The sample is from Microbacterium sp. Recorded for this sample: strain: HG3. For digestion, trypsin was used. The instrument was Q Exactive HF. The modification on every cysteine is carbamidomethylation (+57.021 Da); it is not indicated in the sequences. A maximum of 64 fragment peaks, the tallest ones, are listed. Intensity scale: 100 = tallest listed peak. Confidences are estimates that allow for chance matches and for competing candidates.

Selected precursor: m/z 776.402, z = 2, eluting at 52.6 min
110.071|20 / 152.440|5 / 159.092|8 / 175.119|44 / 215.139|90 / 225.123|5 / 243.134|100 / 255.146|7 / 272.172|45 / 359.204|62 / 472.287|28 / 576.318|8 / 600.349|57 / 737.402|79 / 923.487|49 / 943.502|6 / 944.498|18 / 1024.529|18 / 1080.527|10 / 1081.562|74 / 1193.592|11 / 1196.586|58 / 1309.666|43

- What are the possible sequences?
  LELDGTWHQISPR 99%

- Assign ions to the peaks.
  {"imm H": 110.071, "imm W": 159.092, "y1": 175.119, "a2": 215.139, "b2-H2O": 225.123, "b2": 243.134, "y2-NH3": 255.146, "y2": 272.172, "y3": 359.204, "y4": 472.287, "y5": 600.349, "y6": 737.402, "y7": 923.487, "y8": 1024.529, "b9": 1080.527, "y9": 1081.562, "b10": 1193.592, "y10": 1196.586, "y11": 1309.666}

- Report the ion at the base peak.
  m/z 243.134: b2, the first 2 residues (LE), charge 1+.

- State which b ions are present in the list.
  b2, b9 and b10.

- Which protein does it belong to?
  PH domain-containing protein (PWF71_03185, A0AAJ5VCF8, Microbacterium maritypicum), residues 38 to 50 (shared; other genes: 2).

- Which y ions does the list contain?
  y1, y2, y3, y4, y5, y6, y7, y8, y9, y10 and y11.